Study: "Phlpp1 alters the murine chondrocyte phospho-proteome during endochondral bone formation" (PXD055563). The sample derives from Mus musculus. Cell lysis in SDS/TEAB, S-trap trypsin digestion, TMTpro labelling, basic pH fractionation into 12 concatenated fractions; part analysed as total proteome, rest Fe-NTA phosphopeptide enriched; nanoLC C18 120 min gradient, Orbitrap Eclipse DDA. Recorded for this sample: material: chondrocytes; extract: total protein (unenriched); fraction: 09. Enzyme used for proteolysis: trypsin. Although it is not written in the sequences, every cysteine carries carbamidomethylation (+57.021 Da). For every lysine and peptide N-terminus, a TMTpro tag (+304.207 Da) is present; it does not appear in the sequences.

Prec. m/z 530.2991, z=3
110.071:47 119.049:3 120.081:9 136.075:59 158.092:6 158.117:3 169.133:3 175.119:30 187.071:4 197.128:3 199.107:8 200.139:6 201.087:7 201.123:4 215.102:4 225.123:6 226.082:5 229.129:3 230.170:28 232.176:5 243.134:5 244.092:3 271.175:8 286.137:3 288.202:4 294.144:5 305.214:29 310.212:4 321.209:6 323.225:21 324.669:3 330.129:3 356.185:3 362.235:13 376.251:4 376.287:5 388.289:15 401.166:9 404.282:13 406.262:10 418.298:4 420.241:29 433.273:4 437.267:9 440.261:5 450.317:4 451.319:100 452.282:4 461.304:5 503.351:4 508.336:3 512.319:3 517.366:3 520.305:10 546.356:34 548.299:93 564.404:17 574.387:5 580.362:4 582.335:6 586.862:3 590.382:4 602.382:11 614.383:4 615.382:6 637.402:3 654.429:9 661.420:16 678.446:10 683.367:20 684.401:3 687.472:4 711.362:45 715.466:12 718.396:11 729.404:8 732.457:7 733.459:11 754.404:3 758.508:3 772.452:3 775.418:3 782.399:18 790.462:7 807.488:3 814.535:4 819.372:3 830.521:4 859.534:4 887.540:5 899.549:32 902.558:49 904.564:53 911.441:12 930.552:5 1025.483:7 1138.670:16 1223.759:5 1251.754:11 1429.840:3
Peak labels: 136.075: Y immonium | 305.214: cleaved tag | 420.241: b1 | 451.319: y1 | 520.305: a2 | 548.299: b2 | 564.404: y2 | 661.420: y3-NH3 | 678.446: y3 | 683.367: a3 | 711.362: b3 | 754.404: a4 | 782.399: b4 | 790.462: y4-NH3 | 807.488: y4 | 911.441: b5 | 1025.483: b6
Best candidate: DQYAENLK
P(correct): 0.99
Modified residues: only the fixed ones | Molecular formula: C58[13C]14H115N13[15N]4O22 | Theoretical neutral mass: 1587.8754 Da | Matched intensity: 40% | Protein: Golgin subfamily A member 2 (Golga2, Q921M4) | Residues: 394-401 | Species: Mus musculus